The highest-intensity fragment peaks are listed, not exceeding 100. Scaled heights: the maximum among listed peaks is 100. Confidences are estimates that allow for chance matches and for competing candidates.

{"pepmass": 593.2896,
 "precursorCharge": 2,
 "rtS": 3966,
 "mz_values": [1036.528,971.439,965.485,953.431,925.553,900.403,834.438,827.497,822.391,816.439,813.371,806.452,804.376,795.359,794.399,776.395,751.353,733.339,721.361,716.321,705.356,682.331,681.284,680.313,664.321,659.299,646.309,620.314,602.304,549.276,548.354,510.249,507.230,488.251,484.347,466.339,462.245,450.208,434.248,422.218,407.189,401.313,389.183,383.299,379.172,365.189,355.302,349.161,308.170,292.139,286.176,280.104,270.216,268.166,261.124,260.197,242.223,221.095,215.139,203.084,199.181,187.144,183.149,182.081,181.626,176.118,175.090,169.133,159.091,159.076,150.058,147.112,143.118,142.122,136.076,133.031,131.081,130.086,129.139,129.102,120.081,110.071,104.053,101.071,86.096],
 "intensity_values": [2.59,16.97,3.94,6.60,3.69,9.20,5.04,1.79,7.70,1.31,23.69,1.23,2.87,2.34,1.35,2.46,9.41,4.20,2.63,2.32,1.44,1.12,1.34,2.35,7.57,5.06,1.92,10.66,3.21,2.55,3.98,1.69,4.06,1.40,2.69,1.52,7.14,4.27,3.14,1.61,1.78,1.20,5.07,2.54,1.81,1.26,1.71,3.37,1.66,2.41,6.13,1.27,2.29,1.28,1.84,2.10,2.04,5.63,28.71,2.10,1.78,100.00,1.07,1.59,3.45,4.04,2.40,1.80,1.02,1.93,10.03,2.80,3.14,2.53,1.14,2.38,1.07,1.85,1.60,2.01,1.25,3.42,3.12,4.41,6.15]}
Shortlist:
- TIASPGHGIMAM (99%)
Modifications: none
Molecular formula: C50H84N14O15S2
Error: -3.0 ppm
Matched intensity: 64%
Bond coverage: 9 of 11
Neutral mass: 1184.565 Da
Peptide ends: one end was not made by the enzyme
Stretches of unproven order: T1-I2, H7-G8
Marked peaks: imm L/I at 86.096; imm M at 104.053; imm H at 110.071; internal AS-CO at 131.081; y1 at 150.058; internal AS at 159.076; a2 at 187.144; y2-H2O at 203.084; b2 at 215.139; y2 at 221.095; b3-H2O at 268.166; b3 at 286.176; internal PGH at 292.139; internal HGI at 308.170; internal PGHG at 349.161; internal SPGH at 379.172; y8^2 at 407.189; internal PGHGI at 462.245; y6 at 659.299; y7 at 716.321; b8 at 721.361; a9 at 806.452; y8 at 813.371; b9-H2O at 816.439; b9 at 834.438; y9 at 900.403; y10-H2O at 953.431; b10 at 965.485; y10 at 971.439; b11 at 1036.528

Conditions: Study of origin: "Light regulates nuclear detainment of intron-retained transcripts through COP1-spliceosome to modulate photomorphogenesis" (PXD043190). The sample was sourced from Arabidopsis thaliana. The sample: genotype: DCS1 overexpression (YFP tag); treatment: immunoprecipitation bait DCS1 (YFP tag). The digest was prepared with trypsin. MS2 spectra: HCD, acquired on Orbitrap Fusion.